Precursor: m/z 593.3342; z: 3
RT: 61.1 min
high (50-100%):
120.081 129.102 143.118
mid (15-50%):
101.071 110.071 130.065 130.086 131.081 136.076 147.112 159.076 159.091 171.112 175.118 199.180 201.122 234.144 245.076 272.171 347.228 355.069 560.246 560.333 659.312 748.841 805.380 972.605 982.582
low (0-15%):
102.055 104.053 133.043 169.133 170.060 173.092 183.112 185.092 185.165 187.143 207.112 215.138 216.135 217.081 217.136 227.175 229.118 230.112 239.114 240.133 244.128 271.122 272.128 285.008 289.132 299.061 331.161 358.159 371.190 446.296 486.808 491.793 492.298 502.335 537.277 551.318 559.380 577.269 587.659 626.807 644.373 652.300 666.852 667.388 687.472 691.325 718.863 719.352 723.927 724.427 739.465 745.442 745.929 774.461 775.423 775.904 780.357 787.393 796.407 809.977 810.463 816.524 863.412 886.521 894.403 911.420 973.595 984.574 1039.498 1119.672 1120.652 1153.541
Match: C[+57.0215]KDGVVFGVEKLVLSK (secure)
Calculated mass: 1776.9808 Da
Bond coverage: 12 of 15
Organism: Homo sapiens
Order not fixed by the main ion series: C1-K2, D3-V5
Marked peaks:
- 147.112: y1
- 234.144: y2
- 347.228: y3
- 446.296: y4
- 559.380: y5
- 687.472: y6
- 816.524: y7
- 972.605: y9
- 486.808: y9++
- 1119.672: y10
- 560.333: y10++
- 745.442: y14++
- 289.132: b2
- 560.246: b5
- 659.312: b6
- 863.412: b8
- 666.852: b12++
- 129.102: y1-H2O
- 130.086: y1-NH3
- 216.135: y2-H2O
- 215.138: y4-NH3++
- 271.122: b2-H2O
- 133.043: a1
- 587.659: p-NH3+++
- 371.190: internal DGVV
- 102.055: E immonium
- 120.081: F immonium

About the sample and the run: Sample: Homo sapiens. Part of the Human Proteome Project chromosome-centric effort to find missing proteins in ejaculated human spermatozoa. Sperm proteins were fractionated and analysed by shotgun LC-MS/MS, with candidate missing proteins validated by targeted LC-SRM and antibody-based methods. Conditions of this sample: material: ejaculated spermatozoa. The enzyme used for digestion was trypsin. The technique used to fragment the peptides was HCD.